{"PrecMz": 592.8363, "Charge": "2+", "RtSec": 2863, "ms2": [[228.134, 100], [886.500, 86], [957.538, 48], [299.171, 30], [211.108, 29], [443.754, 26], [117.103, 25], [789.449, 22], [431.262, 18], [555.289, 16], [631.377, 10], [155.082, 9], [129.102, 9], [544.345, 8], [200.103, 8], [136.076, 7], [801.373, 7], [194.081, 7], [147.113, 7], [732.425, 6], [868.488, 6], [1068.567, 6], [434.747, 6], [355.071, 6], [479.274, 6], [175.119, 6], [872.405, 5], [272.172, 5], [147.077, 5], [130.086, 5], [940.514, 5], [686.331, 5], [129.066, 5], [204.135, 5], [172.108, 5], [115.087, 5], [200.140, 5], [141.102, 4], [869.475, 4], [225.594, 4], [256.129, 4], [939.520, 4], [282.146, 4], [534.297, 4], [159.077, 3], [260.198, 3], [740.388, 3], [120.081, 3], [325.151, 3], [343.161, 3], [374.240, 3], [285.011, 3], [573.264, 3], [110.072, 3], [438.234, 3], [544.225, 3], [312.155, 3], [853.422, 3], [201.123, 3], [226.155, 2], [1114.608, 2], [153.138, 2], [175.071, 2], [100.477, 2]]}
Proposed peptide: VQAPGTSIGNLK
Assignment confidence: 99%
Alternative assignments: none close
PTMs: none | Molecular formula: C51H89N15O17 | Share of listed intensity explained: 76% | Measured neutral mass: 1183.658 Da | Order not fixed by the main ion series: V1-Q2
Peaks accounted for:
147.113,y1
260.198,y2
374.240,y3
431.262,y4
544.345,y5
631.377,y6
732.425,y7
789.449,y8
886.500,y9
443.754,y9^2+
957.538,y10
479.274,y10^2+
228.134,b2
299.171,b3
129.102,y1-H2O
130.086,y1-NH3
868.488,y9-H2O
869.475,y9-NH3
434.747,y9-H2O^2+
939.520,y10-H2O
940.514,y10-NH3
1068.567,y11-NH3
534.297,y11-H2O^2+
211.108,b2-NH3
282.146,b3-NH3
200.140,a2
155.082,int(PG)
159.077,int(GT)
172.108,int(QA-CO)
200.103,int(QA)
201.123,int(SI)
256.129,int(PGT)
343.161,int(PGTS)

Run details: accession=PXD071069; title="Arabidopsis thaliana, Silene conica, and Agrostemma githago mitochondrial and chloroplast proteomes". Recorded for this sample: organism: Arabidopsis thaliana; strain: Col-0; material: purified chloroplasts from rosette leaves; time: about 9 weeks after sowing; medium: potting mix, short day (10 h light); extract: PreOmics iST lysis, S-trap tryptic digest. Cleaved with trypsin. The measurements used Q Exactive HF as the mass spectrometer and HCD for fragmentation.